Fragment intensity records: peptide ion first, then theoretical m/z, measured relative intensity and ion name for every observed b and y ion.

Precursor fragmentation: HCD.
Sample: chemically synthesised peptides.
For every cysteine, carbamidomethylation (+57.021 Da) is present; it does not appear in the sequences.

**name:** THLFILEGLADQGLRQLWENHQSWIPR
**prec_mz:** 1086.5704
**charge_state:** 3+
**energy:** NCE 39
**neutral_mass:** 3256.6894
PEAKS
175.119 <13> <y1>
239.114 <100> <b2>
272.172 <20> <y2>
352.198 <76> <b3>
385.256 <5> <y3>
499.266 <18> <b4>
571.335 <2> <y4>
612.350 <7> <b5>
658.367 <4> <y5>
786.426 <4> <y6>
875.450 <2> <y13++>
923.485 <5> <y7>
960.503 <3> <y15++>
1024.532 <44> <y16++>
1037.528 <10> <y8>
1082.046 <3> <y17++>
1166.570 <4> <y9>
1202.617 <18> <y20++>
1267.138 <12> <y21++>
1323.680 <16> <y22++>
1352.649 <6> <y10>
1380.222 <9> <y23++>
1453.757 <14> <y24++>
1510.299 <11> <y25++>

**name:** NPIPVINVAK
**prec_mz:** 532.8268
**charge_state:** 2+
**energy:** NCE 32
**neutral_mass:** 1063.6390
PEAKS
147.113 <14> <y1>
212.103 <17> <b2>
218.150 <3> <y2>
317.218 <1> <y3>
325.187 <54> <b3>
370.737 <22> <y7++>
431.261 <5> <y4>
544.345 <7> <y5>
643.414 <3> <y6>
740.466 <100> <y7>
853.551 <4> <y8>

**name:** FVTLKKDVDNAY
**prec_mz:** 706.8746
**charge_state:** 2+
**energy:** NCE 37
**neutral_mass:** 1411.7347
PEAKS
182.081 <76> <y1>
247.144 <100> <b2>
253.118 <27> <y2>
348.192 <50> <b3>
461.276 <6> <b4>
523.798 <27> <b9++>
589.371 <5> <b5>
824.378 <16> <y7>
832.493 <11> <b7>
931.561 <13> <b8>
952.473 <18> <y8>
1046.588 <23> <b9>
1065.557 <11> <y9>
1166.605 <19> <y10>

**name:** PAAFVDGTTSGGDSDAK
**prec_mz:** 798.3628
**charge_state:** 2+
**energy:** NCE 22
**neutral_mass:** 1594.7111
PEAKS
147.113 <6> <y1>
169.097 <18> <b2>
218.150 <15> <y2>
240.134 <35> <b3>
387.203 <35> <b4>
420.209 <9> <y4>
486.271 <34> <b5>
601.298 <100> <b6>
605.265 <8> <y13++>
649.279 <9> <y7>
736.311 <22> <y8>
759.367 <7> <b8>
837.358 <14> <y9>
938.406 <6> <y10>
995.428 <29> <y11>
1110.455 <49> <y12>
1209.523 <24> <y13>
1356.591 <13> <y14>
1378.576 <6> <b15>
1427.629 <9> <y15>

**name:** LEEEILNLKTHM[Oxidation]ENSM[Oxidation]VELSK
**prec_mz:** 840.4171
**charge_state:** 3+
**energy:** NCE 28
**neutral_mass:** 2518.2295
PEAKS
147.113 <14> <y1>
174.118 <7> <y3++>
234.145 <22> <y2>
243.134 <100> <b2>
347.229 <22> <y3>
372.177 <41> <b3>
476.271 <13> <y4>
501.219 <59> <b4>
614.303 <30> <b5>
660.862 <12> <b11++>
719.321 <14> <y12++>
783.369 <31> <y13++>
809.407 <16> <y7>
896.932 <64> <y15++>
953.474 <85> <y16++>
1010.016 <38> <y17++>
1022.490 <14> <b17++>
1074.537 <24> <y18++>
1087.011 <21> <b18++>
1139.059 <68> <y19++>

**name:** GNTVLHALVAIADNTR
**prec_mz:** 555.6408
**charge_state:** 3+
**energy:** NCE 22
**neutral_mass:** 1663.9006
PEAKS
172.072 <4> <b2>
175.119 <1> <y1>
273.119 <2> <b3>
276.167 <2> <y2>
288.640 <7> <y5++>
345.182 <21> <y6++>
372.188 <1> <b4>
380.701 <11> <y7++>
390.210 <6> <y3>
403.730 <5> <b8++>
430.235 <6> <y8++>
453.264 <11> <b9++>
486.777 <1> <y9++>
488.782 <29> <b10++>
505.237 <43> <y4>
545.324 <15> <b11++>
576.274 <100> <y5>
580.843 <5> <b12++>
590.825 <2> <y11++>
622.331 <1> <b6>
638.356 <1> <b13++>
647.367 <5> <y12++>
689.358 <33> <y6>
693.368 <3> <b7>
695.378 <1> <b14++>
696.902 <4> <y13++>
747.425 <11> <y14++>
760.395 <30> <y7>
804.447 <1> <y15++>
806.452 <13> <b8>
859.463 <7> <y8>
905.520 <16> <b9>
972.547 <1> <y9>
976.557 <28> <b10>
1043.584 <1> <y10>
1089.641 <2> <b11>

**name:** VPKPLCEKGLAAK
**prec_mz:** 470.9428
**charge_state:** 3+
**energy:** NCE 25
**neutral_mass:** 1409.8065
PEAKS
147.113 <6> <y1>
197.128 <8> <b2>
218.150 <2> <y2>
289.187 <1> <y3>
294.197 <1> <y6++>
325.223 <4> <b3>
348.199 <1> <b6++>
358.719 <1> <y7++>
402.271 <1> <y4>
438.734 <2> <y8++>
459.293 <7> <y5>
476.768 <3> <b8++>
495.276 <1> <y9++>
505.279 <1> <b9++>
535.360 <1> <b5>
543.802 <100> <y10++>
561.821 <1> <b10++>
587.388 <2> <y6>
597.339 <3> <b11++>
607.850 <44> <y11++>
632.858 <8> <b12++>
656.376 <76> <y12++>
695.391 <1> <b6>
716.430 <1> <y7>
824.433 <1> <b7>
876.461 <2> <y8>
989.545 <1> <y9>
1086.598 <7> <y10>

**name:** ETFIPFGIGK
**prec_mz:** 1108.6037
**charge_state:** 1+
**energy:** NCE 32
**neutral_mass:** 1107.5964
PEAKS
204.134 <2> <y2>
231.098 <1> <b2>
317.218 <3> <y3>
374.240 <13> <y4>
378.166 <13> <b3>
491.250 <7> <b4>
521.308 <2> <y5>
588.303 <1> <b5>
618.361 <100> <y6>
731.445 <4> <y7>
735.371 <1> <b6>
792.393 <5> <b7>
905.477 <3> <b8>
979.561 <1> <y9>

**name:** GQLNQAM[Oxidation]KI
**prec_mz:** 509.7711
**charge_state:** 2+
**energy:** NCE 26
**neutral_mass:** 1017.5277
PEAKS
132.102 <4> <y1>
186.087 <100> <b2>
260.197 <34> <y2>
299.171 <21> <b3>
360.689 <2> <y6++>
407.232 <15> <y3>
413.214 <6> <b4>
417.231 <16> <y7++>
444.224 <4> <b8++>
478.269 <33> <y4>
481.260 <4> <y8++>
541.273 <6> <b5>
606.328 <17> <y5>
612.310 <3> <b6>
720.371 <70> <y6>
759.345 <13> <b7>
833.455 <86> <y7>
887.440 <4> <b8>

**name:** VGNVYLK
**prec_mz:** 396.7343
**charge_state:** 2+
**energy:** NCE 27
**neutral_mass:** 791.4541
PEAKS
136.074 <2> <imm Y>
147.113 <8> <y1>
157.097 <13> <b2>
260.197 <10> <y2>
271.140 <14> <b3>
370.208 <1> <b4>
423.260 <14> <y3>
522.329 <7> <y4>
533.272 <1> <b5>
636.372 <21> <y5>
646.356 <1> <b6>
693.393 <100> <y6>

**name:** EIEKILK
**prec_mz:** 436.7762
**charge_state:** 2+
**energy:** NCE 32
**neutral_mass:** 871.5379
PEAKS
147.113 <100> <y1>
243.134 <13> <b2>
251.192 <2> <y4++>
260.197 <73> <y2>
315.713 <6> <y5++>
372.177 <3> <b3>
372.255 <15> <y6++>
373.281 <37> <y3>
500.271 <5> <b4>
501.376 <31> <y4>
613.356 <11> <b5>
630.419 <79> <y5>
726.440 <6> <b6>
743.503 <8> <y6>

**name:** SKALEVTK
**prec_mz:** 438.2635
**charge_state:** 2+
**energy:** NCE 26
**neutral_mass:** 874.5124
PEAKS
147.113 <8> <y1>
216.134 <23> <b2>
248.160 <11> <y2>
287.171 <6> <b3>
347.229 <9> <y3>
394.747 <14> <y7++>
400.255 <2> <b4>
476.271 <7> <y4>
529.298 <2> <b5>
589.356 <20> <y5>
628.366 <4> <b6>
660.393 <100> <y6>
729.414 <3> <b7>

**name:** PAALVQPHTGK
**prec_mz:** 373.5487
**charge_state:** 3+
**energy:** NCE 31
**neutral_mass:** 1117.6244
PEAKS
147.113 <14> <y1>
169.097 <33> <b2>
204.134 <7> <y2>
240.134 <46> <b3>
270.150 <10> <y5++>
305.182 <34> <y3>
334.180 <3> <y6++>
353.218 <56> <b4>
383.714 <4> <y7++>
440.256 <3> <y8++>
442.241 <25> <y4>
452.287 <16> <b5>
475.775 <3> <y9++>
539.294 <100> <y5>
667.352 <10> <y6>
766.421 <25> <y7>
879.505 <6> <y8>

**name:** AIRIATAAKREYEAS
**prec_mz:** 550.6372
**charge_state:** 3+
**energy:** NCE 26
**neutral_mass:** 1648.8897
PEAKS
106.050 <38> <y1>
177.087 <31> <y2>
185.128 <4> <b2>
263.179 <2> <b5++>
306.130 <4> <y3>
313.703 <3> <b6++>
341.230 <3> <b3>
349.221 <5> <b7++>
384.740 <3> <b8++>
441.719 <4> <y7++>
477.238 <8> <y8++>
512.757 <4> <y9++>
525.351 <6> <b5>
526.838 <6> <b10++>
591.359 <11> <b11++>
626.398 <8> <b6>
672.891 <18> <b12++>
697.436 <12> <b7>
737.412 <100> <b13++>
754.337 <4> <y6>
768.473 <6> <b8>
772.931 <82> <b14++>
882.432 <5> <y7>
953.469 <4> <y8>